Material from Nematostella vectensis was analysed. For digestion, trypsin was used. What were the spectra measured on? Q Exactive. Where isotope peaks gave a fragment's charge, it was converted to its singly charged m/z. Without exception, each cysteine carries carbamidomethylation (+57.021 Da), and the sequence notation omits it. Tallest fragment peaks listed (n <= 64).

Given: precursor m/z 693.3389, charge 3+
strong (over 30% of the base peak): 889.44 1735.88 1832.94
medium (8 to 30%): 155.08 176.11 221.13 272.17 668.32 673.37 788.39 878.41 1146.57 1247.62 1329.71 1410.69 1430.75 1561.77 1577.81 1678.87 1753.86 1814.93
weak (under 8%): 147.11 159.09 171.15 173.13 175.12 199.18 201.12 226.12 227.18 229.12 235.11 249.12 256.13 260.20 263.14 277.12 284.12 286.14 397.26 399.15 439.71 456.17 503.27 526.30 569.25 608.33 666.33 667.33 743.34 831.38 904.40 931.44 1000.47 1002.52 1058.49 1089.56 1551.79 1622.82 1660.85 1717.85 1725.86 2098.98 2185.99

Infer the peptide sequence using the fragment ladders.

With a charge of 3+, the precursor at m/z 693.3389 amounts to 2076.995 Da as a neutral molecule.

y fragments, read from the C-terminus, starting with one water and one proton (19.018):
y1 147.11: +128.09 = K
y2 260.20: +113.09 = L/I
y3 397.26: +137.06 = H
y4 526.30: +129.04 = E
y5 673.37: +147.07 = F
y6 788.39: +115.02 = D
y7 889.44: +101.05 = T
y8 1002.52: +113.08 = L/I
y9 1089.56: +87.04 = S
y10 1146.57: +57.01 = G
y11 1247.62: +101.05 = T
y12 1410.69: +163.07 = Y
Spacing between the final y ion and MH+: 667.31 = a gap, not read here

b ions in order from the N-terminus, measured from a proton (1.007):
b2 155.08: +154.07 = a mass that would fit G + P
b3 284.12: +129.04 = E
b5 456.17: +172.05 = a mass that would fit D + G
b6 569.25: +113.08 = L/I
b7 668.32: +99.07 = V
b8 831.38: +163.06 = Y

Partial sequence: <154.07>E<172.05>LVYTGSLTDFEHLK. L is written for L/I.

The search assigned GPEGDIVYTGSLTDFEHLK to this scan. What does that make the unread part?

- GP: calculated 154.074, observed 154.07
- GD: calculated 172.048, observed 172.05
The peptide's calculated mass is 2077.000 Da.

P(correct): 0.99
Peak assignments: 147.11 = y1, 155.08 = b2, 256.13 = a3, 260.20 = y2, 284.12 = b3, 286.14 = internal-GDI, 397.26 = y3, 399.15 = internal-PEGD, 456.17 = b5, 526.30 = y4, 569.25 = b6, 668.32 = b7, 673.37 = y5, 788.39 = y6, 831.38 = b8, 889.44 = y7, 1002.52 = y8, 1089.56 = y9, 1146.57 = y10, 1247.62 = y11, 1410.69 = y12